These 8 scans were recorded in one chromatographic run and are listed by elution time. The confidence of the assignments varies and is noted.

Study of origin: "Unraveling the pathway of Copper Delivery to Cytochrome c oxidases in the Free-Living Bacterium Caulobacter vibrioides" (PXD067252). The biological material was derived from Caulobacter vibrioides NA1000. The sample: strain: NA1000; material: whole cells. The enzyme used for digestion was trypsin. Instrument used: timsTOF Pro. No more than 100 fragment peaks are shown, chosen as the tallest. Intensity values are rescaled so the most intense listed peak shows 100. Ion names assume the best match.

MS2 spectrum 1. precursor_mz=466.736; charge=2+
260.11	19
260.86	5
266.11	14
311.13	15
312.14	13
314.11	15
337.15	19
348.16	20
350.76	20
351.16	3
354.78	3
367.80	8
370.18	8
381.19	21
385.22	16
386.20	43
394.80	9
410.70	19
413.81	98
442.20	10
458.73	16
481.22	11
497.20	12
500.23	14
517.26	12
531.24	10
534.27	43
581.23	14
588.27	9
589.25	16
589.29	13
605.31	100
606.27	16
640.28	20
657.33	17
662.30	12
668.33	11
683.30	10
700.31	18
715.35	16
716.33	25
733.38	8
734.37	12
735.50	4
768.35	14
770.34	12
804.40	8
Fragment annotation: no assignments
Candidates: unassigned

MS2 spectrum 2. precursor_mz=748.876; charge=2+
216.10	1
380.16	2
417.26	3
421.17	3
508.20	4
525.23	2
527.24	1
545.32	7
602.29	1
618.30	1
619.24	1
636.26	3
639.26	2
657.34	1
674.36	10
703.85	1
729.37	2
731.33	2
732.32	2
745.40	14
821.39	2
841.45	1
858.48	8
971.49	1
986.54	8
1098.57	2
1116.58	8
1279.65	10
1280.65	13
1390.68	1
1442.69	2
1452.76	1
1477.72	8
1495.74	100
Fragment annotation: no assignments
Candidates: none found
A peptide near this m/z would explain some peaks: SQYEQLAEQNRK, charge 2, m/z 747.37; its peaks: 216.10: b_2, 417.26: y_3, 508.20: b_4, 545.32: y_4, 636.26: b_5, 674.36: y_5, 745.40: y_6, 858.48: y_7, 986.54: y_8

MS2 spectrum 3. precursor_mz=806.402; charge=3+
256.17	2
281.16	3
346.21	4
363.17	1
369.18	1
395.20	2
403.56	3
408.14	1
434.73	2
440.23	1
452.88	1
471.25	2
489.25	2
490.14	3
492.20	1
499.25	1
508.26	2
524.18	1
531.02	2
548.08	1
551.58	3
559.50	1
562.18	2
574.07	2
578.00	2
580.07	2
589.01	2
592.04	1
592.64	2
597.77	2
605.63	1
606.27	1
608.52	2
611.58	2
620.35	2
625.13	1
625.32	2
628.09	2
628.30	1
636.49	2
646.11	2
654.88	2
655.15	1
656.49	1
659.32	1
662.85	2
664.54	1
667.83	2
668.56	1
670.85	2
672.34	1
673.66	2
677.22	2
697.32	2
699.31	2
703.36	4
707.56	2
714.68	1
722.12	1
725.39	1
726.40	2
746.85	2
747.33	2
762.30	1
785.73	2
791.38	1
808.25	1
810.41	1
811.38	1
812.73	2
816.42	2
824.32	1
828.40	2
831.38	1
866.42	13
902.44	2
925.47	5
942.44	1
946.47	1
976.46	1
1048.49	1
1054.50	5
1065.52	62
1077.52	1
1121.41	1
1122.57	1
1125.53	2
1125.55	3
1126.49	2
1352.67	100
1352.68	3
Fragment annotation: no assignments
Candidates: no reliable match

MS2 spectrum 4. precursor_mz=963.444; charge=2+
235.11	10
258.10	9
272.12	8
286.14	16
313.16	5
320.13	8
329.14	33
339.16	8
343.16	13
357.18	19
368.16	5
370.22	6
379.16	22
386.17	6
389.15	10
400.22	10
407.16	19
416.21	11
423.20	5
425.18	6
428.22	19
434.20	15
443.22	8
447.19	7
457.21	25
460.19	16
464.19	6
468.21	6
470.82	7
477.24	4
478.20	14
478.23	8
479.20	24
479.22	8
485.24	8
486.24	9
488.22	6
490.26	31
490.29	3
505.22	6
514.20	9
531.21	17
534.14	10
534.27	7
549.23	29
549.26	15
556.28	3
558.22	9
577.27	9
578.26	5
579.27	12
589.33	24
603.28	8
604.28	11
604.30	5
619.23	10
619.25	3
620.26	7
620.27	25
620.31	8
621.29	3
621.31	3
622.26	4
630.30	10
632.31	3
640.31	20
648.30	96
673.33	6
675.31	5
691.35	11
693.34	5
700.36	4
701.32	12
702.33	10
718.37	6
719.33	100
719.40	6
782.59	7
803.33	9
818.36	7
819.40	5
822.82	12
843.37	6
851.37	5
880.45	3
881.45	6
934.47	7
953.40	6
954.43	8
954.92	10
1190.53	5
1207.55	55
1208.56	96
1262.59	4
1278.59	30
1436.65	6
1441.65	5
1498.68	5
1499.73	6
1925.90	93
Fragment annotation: no assignments
Candidates: no peptide assigned

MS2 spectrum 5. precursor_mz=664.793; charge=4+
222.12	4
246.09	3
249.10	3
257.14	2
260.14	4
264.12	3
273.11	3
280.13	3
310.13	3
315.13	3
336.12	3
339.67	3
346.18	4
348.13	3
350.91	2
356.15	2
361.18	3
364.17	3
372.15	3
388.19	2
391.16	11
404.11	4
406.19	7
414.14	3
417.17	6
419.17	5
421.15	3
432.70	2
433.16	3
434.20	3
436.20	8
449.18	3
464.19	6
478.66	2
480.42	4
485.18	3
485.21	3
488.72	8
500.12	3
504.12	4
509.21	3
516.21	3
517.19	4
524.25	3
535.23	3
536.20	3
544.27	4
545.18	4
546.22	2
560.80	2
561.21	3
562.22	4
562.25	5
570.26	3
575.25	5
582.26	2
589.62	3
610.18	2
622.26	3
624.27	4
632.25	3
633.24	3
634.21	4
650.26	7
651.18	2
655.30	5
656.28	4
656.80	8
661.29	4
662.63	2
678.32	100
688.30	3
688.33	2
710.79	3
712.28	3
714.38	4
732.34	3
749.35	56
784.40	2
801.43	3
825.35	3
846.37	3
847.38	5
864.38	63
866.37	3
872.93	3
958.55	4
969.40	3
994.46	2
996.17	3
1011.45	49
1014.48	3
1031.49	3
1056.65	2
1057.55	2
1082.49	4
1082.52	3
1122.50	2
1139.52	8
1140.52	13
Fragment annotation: no assignments
Candidates: not identified
A peptide near this m/z would explain some peaks: GMGAFDAPGYEGR, charge 2, m/z 664.29; its peaks: 246.09: b_3, 361.18: y_3, 464.19: b_5, 524.25: y_4, 650.26: b_7, 678.32: y_6, 749.35: y_7, 864.38: y_8, 1011.45: y_9, 1082.49: y_10

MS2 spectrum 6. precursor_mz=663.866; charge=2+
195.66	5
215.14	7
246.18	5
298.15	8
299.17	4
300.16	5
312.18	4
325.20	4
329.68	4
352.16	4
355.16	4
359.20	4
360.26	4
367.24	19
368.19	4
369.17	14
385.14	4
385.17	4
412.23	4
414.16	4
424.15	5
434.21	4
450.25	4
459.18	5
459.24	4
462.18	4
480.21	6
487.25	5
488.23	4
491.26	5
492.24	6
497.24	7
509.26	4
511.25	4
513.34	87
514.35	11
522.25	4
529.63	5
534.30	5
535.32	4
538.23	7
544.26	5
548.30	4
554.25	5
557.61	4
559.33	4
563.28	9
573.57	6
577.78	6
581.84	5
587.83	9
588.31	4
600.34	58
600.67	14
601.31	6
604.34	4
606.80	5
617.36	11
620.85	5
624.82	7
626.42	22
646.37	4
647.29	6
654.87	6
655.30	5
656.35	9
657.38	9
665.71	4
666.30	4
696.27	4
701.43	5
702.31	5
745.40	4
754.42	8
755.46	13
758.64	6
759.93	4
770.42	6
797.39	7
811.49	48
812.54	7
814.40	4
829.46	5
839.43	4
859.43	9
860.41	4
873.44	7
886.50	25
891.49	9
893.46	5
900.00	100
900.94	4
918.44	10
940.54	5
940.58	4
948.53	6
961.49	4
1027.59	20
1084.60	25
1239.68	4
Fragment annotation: no assignments
Candidates: no confident match

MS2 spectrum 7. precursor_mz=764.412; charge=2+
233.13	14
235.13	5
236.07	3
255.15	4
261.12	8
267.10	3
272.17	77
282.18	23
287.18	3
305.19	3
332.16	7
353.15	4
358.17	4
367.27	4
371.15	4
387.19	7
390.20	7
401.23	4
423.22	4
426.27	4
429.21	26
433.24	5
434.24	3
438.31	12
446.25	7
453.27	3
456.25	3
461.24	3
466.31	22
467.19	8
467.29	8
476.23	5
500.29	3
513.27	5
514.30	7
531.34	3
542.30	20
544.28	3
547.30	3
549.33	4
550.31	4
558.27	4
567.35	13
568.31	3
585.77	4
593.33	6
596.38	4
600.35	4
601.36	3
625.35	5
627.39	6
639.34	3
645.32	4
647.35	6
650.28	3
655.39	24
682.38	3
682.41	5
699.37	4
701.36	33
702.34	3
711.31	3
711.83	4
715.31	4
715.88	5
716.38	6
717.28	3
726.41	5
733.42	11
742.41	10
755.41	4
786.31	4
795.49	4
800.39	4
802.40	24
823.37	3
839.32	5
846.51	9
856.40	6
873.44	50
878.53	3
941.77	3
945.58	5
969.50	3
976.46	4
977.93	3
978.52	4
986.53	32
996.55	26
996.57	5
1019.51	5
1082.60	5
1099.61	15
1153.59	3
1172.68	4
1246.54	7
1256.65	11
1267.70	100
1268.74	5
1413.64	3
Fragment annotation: 233.13: a_2, 255.15: y_2-NH3, 261.12: b_2, 272.17: y_2, 332.16: int. YPA, 358.17: b_3, 387.19: y_3, 429.21: b_4, 514.30: a_5, 542.30: b_5, 550.31: y_11++, 567.35: int. PAILAT, 625.35: y_13-H2O++, 627.39: a_6, 655.39: b_6, 701.36: y_7, 715.88: y_14++, 716.38: y_14++ M+1, 726.41: b_7, 755.41: precursor-H2O++, 802.40: y_8, 873.44: y_9, 969.50: y_10-NH3, 986.53: y_10, 1082.60: y_11-NH3, 1099.61: y_11, 1256.65: b_13, 1267.70: y_13
Candidates: {"PYPAILATGGLSDPR": 0.90}
Order not shown by the fragments: G9-S12, P14-R15

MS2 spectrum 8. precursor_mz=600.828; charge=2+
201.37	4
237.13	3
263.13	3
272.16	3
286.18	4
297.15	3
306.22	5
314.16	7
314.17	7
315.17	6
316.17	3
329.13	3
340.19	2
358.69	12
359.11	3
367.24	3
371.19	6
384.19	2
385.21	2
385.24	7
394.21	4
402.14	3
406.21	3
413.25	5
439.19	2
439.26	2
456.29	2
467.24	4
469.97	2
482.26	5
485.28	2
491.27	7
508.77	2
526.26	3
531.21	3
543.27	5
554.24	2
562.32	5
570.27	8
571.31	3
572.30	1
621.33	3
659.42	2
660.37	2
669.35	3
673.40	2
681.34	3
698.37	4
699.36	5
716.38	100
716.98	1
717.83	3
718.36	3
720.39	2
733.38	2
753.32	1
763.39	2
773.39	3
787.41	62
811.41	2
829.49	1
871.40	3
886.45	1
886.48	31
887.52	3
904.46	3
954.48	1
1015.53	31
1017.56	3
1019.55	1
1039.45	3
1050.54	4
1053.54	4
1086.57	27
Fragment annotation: no assignments
Candidates: unidentified